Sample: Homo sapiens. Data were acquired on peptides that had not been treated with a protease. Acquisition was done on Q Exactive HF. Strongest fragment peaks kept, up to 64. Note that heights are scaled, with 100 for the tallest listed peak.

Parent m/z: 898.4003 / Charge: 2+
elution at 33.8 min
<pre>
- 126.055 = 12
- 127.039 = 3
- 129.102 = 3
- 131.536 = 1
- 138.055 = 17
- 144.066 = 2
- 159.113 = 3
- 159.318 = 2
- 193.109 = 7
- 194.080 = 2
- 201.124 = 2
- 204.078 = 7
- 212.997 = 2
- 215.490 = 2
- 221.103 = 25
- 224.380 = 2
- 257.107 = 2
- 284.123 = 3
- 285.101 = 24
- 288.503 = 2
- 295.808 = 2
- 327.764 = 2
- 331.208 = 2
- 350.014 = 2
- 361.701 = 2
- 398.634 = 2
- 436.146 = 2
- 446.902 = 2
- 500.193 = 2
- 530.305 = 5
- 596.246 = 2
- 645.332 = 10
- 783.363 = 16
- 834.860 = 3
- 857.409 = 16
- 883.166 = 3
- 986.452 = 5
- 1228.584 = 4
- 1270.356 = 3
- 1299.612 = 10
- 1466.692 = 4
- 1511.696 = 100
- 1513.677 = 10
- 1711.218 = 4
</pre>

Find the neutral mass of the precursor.
A neutral mass of 1794.786 Da follows from (m/z − 1.00728) × 2.

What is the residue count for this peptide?
15 residues long.

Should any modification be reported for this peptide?
The answer is yes: oxidation on M1.

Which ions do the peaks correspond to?
y4 at 530.305; y5 at 645.332; y7 at 857.409; y8 at 986.452; y10 at 1228.584; y11 at 1299.612; y13 at 1511.696; b2 at 285.101; b2-CH4SO at 221.103; a2 at 257.107; int. PDA at 284.123

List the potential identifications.
1. M[+15.9949]HPDALEEPDDQNRI, 99%

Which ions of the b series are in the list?
b2.

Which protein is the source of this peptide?
Low affinity immunoglobulin gamma Fc region receptor II-b (FCGR2B, P31994), residues 296 to 310.